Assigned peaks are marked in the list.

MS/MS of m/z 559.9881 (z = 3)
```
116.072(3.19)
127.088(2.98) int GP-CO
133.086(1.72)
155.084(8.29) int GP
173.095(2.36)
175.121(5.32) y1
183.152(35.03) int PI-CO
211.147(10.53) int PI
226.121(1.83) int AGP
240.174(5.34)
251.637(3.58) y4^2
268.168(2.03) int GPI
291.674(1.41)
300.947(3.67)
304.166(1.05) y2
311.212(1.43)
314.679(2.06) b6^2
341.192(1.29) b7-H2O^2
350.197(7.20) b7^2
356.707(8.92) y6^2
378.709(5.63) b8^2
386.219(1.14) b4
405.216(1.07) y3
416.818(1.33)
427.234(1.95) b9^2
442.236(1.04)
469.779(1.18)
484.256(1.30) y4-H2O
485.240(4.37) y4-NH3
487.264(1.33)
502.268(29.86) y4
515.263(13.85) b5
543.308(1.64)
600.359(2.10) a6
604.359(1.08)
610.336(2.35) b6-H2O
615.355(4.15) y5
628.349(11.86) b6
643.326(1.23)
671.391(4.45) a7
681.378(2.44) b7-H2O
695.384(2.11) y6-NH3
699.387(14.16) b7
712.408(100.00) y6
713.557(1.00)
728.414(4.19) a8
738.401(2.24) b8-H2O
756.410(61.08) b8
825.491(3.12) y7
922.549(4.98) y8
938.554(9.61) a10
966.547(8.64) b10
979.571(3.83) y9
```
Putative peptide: RTGAEIAGPIPLPTER (confidence 0.99)
Share of listed intensity explained: 93%
Backbone bonds with an ion: 12 of 15
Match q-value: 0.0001
From protein: Small ribosomal subunit protein uS10 (rpsJ, A0AB35G0E5)
Location: 31-46
Observed mass: 1676.942 Da

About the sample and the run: Cleavage enzyme: trypsin. MS2 spectra: HCD, acquired on Q Exactive HF-X.